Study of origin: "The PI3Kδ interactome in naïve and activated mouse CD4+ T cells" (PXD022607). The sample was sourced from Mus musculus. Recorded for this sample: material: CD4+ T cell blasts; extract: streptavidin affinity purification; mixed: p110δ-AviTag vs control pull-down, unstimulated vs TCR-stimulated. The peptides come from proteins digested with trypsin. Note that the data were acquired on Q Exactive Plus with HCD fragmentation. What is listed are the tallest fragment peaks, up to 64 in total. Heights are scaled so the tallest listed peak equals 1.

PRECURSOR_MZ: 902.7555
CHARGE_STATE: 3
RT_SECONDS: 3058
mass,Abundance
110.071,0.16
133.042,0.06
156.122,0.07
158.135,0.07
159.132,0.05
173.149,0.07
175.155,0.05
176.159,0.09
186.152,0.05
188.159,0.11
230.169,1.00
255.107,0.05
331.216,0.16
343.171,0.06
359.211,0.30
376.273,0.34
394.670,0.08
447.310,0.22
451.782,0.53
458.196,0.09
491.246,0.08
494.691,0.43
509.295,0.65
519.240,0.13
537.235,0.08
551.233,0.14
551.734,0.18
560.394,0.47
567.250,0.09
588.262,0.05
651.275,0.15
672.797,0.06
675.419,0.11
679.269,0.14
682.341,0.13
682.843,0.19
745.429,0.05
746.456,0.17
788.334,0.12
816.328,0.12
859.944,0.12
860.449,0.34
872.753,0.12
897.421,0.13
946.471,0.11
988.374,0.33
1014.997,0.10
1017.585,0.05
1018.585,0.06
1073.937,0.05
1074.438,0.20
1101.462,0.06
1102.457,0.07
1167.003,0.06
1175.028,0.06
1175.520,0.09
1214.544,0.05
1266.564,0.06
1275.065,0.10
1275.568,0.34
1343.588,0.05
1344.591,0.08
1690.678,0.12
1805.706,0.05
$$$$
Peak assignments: y1 +K[+229.1629] at 376.273 | y2 +A at 447.310 | y3 +L at 560.394 | y4 +D at 675.419 | y5 +A at 746.456 | y6(2+) +R at 451.782 | y7 +D at 1017.585 | y7(2+) at 509.295 | y10(2+) +C[+57.0215]AD at 682.341 | y13(2+) +LLE at 859.944 | b1 +[+229.1629]-E at 359.211 | b2 +C[+57.0215] at 519.240 | b3 +C[+57.0215] at 679.269 | b4 +H at 816.328 | b6 +GD at 988.374 | b6(2+) at 494.691 | b7 +L at 1101.462 | b7(2+) at 551.233 | b8 +L at 1214.544 | b9 +E at 1343.588 | b16(2+) at 1073.937 | a1 at 331.216 | a2 at 491.246 | a3 at 651.275 | a4 at 788.334 | int(DRA) at 343.171 | int(ADDR) at 458.196 | imm. H at 110.071 | imm. C(cam) at 133.042 | whole tag at 230.169 | b7(2+) M+1 at 551.734 | y10(2+) M+1 at 682.843 | y7 M+1 at 1018.585 | b7 M+1 at 1102.457
Rank 1: [+229.1629]-EC[+57.0215]C[+57.0215]HGDLLEC[+57.0215]ADDRADLAK[+229.1629] 0.99
Modifications: a TMT 6/10/11-plex tag on the N-terminus, carbamidomethylation on C2, carbamidomethylation on C3, carbamidomethylation on C10 and a TMT 6/10/11-plex tag on K19; Precursor mass error: -6.1 ppm; Explained intensity: 70%; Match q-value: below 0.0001; Observed mass: 2705.245 Da; Order not shown by the fragments: G5-D6, C10-D12